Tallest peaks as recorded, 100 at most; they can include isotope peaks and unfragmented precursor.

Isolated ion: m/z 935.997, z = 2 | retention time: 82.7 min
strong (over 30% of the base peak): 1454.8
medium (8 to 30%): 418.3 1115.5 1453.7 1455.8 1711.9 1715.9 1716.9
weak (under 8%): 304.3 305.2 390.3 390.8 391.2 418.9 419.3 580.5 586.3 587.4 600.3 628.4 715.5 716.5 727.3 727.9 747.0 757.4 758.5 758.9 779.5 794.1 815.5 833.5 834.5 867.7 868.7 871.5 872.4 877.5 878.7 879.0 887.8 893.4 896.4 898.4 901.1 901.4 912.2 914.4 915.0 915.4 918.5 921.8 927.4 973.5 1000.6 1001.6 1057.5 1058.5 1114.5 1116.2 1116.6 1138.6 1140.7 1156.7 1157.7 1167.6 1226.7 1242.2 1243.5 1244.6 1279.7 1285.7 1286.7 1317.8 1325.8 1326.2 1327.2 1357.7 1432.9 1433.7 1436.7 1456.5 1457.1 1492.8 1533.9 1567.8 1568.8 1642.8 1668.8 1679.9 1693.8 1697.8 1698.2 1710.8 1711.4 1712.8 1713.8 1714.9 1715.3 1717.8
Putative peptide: (+304.21)-LPLEGGEGVEFTYR
How sure: 99%
Modifications: a TMTpro tag on the N-terminus; Chemical formula: C79[13C]7H132N18[15N]2O26; Backbone bonds with an ion: 5 of 13; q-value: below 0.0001; Protein: Glycogen debranching enzyme (KY5_2555c, A0A291Q7W4); Taxon: Streptomyces formicae; Measured neutral mass: 1869.979 Da; Residues whose order the peaks leave open: P2-E4, G6-E7, G8-E10, F11-R14
Ion assignments: 418.3 b1; 1453.7 y13; 390.3 a1; 1114.5 y10; 757.4 b4; 1000.6 b7; 1436.7 y13-NH3; 1285.7 b10; 586.3 y4; 1001.6 b7 M+1; 1057.5 y9; 1058.5 y9 M+1

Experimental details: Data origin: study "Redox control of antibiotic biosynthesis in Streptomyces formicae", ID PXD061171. Species sampled: Streptomyces formicae. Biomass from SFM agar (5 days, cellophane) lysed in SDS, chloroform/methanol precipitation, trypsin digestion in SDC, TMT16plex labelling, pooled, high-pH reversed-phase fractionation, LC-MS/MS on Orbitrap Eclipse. Conditions of this sample: material: whole-cell biomass; medium: SFM agar; time: 5 days growth. Proteins were digested with trypsin. Spectra were recorded on Orbitrap Eclipse using CID fragmentation. Low-resolution MS/MS; allow 0.5 m/z on fragment masses.